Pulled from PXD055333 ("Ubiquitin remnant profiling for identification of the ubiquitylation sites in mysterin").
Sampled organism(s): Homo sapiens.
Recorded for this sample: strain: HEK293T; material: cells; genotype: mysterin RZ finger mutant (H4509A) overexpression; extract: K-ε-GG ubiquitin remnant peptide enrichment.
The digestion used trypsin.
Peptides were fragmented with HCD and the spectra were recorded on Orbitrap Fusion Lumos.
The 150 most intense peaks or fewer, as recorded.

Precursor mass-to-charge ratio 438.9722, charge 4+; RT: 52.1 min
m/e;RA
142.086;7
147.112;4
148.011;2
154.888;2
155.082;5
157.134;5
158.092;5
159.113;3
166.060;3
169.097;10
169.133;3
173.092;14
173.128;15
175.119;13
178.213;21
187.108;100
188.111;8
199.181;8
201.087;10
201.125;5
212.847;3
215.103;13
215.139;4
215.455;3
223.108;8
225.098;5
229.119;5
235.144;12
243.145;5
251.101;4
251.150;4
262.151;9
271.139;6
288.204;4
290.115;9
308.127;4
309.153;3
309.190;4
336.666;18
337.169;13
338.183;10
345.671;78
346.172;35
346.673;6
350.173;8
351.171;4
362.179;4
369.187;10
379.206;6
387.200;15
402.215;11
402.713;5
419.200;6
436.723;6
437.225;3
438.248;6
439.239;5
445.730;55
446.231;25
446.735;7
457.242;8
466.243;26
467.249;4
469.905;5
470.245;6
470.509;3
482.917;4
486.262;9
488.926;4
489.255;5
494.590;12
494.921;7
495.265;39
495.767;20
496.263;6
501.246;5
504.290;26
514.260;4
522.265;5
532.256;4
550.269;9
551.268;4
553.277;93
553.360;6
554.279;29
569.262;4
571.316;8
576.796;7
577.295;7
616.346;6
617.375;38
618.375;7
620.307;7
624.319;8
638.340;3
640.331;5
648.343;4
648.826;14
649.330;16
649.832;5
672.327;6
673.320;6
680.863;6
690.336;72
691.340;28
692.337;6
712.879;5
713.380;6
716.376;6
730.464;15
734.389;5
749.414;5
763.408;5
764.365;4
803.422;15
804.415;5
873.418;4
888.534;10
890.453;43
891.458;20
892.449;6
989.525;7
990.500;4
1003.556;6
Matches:
1. DVK[GG]GSYVSIHSSGFR: 0.99
Molecular formula: C76H117N23O25; Precursor error: +0.3 ppm; Explained intensity: 68%; Cleavages seen: 12 of 14; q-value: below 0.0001; Protein match: Spliceosome RNA helicase DDX39B (DDX39B, Q13838); Protein positions: 34-48; Precursor neutral mass: 1751.860 Da; Order taken from the database: D1-V2, G13-F14
Ions assigned:
a2	187.108
y5	553.277
y6^2+	345.671
y6	690.336
y8^2+	445.730
y8	890.453
y9^2+	495.265
y6^2+ 13C	346.172
y5 13C	554.279
y6 13C	691.340
y4	466.243
y8^2+ 13C	446.231
y8 13C	891.458
y9^2+ 13C	495.767
y6-H2O^2+	336.666
y12^2+ 13C	649.330
y7	803.422
int SI-CO	173.128
int K[GG]GS	387.200
y12^2+	648.826
b2	215.103
y6-H2O^2+ 13C	337.169
y1	175.119
y7^2+	402.215
int SIH	338.183
int K[GG]GSY	550.269
int GSY-H2O	290.115
y9-H2O^2+	486.262
int SYV	350.173
b3	457.242
a2 13C	188.111
y9	989.525
y10^2+ 13C	577.295
y11^2+	620.307
y10^2+	576.796
y8^2+ 13C2	446.735
y8-H2O^2+	436.723
y6-H2O	672.327
y3	379.206
y6 13C2	692.337
y6^2+ 13C2	346.673
y7^2+ 13C	402.713
y1-NH3	158.092
int SI	201.125
y12^2+ 13C2	649.832
int HS	225.098
b6	764.365
int K[GG]GSY 13C	551.268
y3-NH3	362.179
b4	514.260
int IH	251.150
int GSY	308.127
y8-NH3	873.418
y4 13C	467.249
y8-H2O^2+ 13C	437.225